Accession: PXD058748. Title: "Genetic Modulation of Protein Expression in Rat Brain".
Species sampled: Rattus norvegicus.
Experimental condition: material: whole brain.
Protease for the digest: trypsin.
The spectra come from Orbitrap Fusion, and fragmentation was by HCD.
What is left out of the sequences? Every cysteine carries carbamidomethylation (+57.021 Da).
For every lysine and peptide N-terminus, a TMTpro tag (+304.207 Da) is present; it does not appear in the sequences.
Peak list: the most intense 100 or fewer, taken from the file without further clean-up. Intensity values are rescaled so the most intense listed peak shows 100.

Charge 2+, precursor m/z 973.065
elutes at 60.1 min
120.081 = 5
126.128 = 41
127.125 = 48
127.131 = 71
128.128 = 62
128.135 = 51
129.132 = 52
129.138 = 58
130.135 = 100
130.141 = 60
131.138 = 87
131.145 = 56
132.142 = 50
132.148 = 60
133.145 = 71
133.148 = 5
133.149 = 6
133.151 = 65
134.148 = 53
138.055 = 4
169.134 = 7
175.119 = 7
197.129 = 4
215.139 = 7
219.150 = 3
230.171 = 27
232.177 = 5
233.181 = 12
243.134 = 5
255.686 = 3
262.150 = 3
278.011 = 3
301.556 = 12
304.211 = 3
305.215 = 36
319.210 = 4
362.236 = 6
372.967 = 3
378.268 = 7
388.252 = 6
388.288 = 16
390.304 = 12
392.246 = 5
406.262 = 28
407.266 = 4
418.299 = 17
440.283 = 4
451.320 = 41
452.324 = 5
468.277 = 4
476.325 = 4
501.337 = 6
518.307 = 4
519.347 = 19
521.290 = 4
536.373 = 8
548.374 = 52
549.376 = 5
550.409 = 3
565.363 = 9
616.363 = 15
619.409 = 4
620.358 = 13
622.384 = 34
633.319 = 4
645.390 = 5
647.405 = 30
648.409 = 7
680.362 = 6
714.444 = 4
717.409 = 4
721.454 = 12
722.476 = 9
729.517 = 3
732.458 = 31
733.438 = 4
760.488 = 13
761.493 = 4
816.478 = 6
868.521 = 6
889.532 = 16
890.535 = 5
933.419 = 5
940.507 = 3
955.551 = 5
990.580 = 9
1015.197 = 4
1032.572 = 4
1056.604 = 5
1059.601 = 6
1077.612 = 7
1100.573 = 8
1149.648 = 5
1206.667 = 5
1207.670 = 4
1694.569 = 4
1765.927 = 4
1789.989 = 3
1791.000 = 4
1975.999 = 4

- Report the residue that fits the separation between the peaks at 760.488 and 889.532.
  Subtraction gives 129.044, which matches the residue mass of glutamate (E) (129.043).

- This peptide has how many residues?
  It has 12 residues.

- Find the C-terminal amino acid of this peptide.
  K = lysine.

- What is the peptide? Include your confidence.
  TLQLETSFVGNK - secure

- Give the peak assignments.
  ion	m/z
reporter ion	130.135
reporter ion	131.138
reporter ion	127.131
reporter ion	133.145
reporter ion	133.151
reporter ion	128.128
reporter ion	130.141
reporter ion	132.148
reporter ion	129.138
reporter ion	131.145
reporter ion	134.148
reporter ion	129.132
reporter ion	128.135
reporter ion	132.142
reporter ion	127.125
reporter ion	126.128
y1	451.320
cleaved tag	305.215
y3	622.384
b3	647.405
b1	406.262
b2	519.347
b5	889.532
b4	760.488
y4	721.454
b6	990.580
y2	565.363
b7	1077.612
a1	378.268
b3 iso1	648.409
b7-H2O	1059.601
y5	868.521
b2-H2O	501.337
reporter ion	133.149
y6	955.551
b8-H2O	1206.667
reporter ion	133.148
Imm-F	120.081
y7	1056.604
y1 iso1	452.324
b5 iso1	890.535
b1 iso1	407.266
b8-H2O iso1	1207.670
a3	619.409
b4 iso1	761.493

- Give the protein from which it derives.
  RPTOR independent companion of MTOR, complex 2 (Rictor, A0A8I5ZNG4), residues 1156 to 1167.